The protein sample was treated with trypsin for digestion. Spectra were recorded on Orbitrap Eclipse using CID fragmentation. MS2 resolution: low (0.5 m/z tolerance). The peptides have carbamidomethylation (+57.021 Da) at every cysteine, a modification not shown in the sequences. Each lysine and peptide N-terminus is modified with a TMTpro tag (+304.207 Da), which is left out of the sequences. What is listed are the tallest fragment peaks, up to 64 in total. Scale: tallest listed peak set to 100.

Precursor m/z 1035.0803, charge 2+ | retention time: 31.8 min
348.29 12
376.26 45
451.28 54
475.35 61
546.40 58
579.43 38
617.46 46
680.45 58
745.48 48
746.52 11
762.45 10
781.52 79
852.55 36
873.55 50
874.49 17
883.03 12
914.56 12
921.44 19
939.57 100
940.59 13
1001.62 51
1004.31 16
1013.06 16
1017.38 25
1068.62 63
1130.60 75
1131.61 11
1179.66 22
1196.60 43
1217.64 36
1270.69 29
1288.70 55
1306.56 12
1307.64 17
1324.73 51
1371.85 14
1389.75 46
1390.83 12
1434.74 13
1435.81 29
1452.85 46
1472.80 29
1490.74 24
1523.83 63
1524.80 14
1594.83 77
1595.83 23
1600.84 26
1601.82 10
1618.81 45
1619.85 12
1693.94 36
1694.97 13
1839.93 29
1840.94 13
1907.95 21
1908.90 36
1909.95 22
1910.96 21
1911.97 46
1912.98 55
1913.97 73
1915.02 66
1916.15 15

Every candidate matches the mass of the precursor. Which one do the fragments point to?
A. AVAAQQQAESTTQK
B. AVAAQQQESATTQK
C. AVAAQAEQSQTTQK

Pick B, AVAAQQQESATTQK. Matched ions (b and y): 23 for A, 27 for B and 19 for C.

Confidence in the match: secure
Assignments:
- 451.28: y(1) +K
- 579.43: y(2) +Q
- 680.45: y(3) +T
- 781.52: y(4) +T
- 852.55: y(5) +A
- 939.57: y(6) +S
- 1068.62: y(7) +E
- 1196.60: y(8) +Q
- 1324.73: y(9) +Q
- 1452.85: y(10) +Q
- 1523.83: y(11) +A
- 762.45: y(11)++
- 1594.83: y(12) +A
- 1693.94: y(13) +V
- 376.26: b(1) +A
- 475.35: b(2) +V
- 546.40: b(3) +A
- 617.46: b(4) +A
- 745.48: b(5) +Q
- 873.55: b(6) +Q
- 1001.62: b(7) +Q
- 1130.60: b(8) +E
- 1217.64: b(9) +S
- 1288.70: b(10) +A
- 1389.75: b(11) +T
- 1490.74: b(12) +T
- 1618.81: b(13) +Q
- 1179.66: y(8)-NH3
- 1307.64: y(9)-NH3
- 1434.74: y(10)-H2O
- 1435.81: y(10)-NH3
- 1270.69: b(10)-H2O
- 1371.85: b(11)-H2O
- 1472.80: b(12)-H2O
- 1600.84: b(13)-H2O
- 348.29: a(1)
- 746.52: b(5) isotope
- 874.49: b(6) isotope
- 940.59: y(6) isotope
- 1131.61: b(8) isotope
- 1390.83: b(11) isotope
- 1524.80: y(11) isotope
- 1595.83: y(12) isotope
- 1619.85: b(13) isotope
- 1694.97: y(13) isotope